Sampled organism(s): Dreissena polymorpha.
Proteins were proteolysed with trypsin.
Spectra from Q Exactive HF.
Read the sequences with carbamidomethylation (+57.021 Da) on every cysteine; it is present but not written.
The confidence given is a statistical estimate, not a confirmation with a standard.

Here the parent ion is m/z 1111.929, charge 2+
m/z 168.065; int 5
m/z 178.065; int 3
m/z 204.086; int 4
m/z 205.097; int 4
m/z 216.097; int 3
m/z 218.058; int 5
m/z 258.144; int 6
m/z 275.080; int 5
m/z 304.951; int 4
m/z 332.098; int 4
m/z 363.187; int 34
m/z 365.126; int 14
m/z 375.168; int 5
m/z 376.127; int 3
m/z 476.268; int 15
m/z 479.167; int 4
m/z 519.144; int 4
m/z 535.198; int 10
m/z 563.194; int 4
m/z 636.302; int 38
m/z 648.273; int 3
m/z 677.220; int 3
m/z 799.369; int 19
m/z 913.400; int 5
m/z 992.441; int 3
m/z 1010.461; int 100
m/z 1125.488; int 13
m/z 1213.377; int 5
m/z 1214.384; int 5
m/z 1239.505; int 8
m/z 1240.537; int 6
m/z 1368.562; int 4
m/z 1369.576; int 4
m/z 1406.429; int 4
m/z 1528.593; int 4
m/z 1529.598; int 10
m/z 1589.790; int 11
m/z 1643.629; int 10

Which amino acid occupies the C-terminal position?
Lysine (K).

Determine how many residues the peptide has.
Residue count: 18.

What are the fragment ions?
205.10: b2+ | 216.10: NT internal | 218.06: GC internal | 258.14: y2-H2O+ | 275.08: CN internal | 332.10: GCN internal | 363.19: y3+ | 365.13: b3+ | 376.13: CNT internal | 476.27: y4+ | 479.17: b4+ | 535.20: PNYC internal | 563.19: b5-NH3+ | 636.30: y5+ | 799.37: y6+ | 913.40: y7+ | 992.44: y8-H2O+ | 1010.46: y8+ | 1125.49: y9+ | 1213.38: b10+ | 1214.38: b10+ 13C | 1368.56: y11+ | 1369.58: y11+ 13C | 1528.59: y12+ | 1643.63: y13+

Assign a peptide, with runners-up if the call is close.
{"FGCNTDCENDPNYCLSEK": "high"}